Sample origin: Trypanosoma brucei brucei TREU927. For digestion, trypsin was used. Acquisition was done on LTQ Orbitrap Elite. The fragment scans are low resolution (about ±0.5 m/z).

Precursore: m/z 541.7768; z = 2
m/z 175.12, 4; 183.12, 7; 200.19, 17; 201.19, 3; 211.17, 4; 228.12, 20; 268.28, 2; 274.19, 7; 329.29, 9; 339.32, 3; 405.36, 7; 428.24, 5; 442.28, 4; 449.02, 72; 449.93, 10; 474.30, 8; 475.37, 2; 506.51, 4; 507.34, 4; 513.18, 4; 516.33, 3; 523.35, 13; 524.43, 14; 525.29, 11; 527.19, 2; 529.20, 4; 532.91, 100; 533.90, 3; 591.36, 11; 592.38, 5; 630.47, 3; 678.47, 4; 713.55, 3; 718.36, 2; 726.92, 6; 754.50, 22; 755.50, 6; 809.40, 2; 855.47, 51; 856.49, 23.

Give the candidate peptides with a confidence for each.
1) NLTYWMVR: 99%

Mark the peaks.
175.12 is y1 | 200.19 is a2 | 211.17 is b2-NH3 | 228.12 is b2 | 274.19 is y2 | 329.29 is b3 | 405.36 is y3 | 428.24 is y6++ | 474.30 is b4-H2O | 532.91 is p-H2O++ | 591.36 is y4 | 592.38 is y4 isotope | 678.47 is b5 | 754.50 is y5 | 755.50 is y5 isotope | 809.40 is b6 | 855.47 is y6 | 856.49 is y6 isotope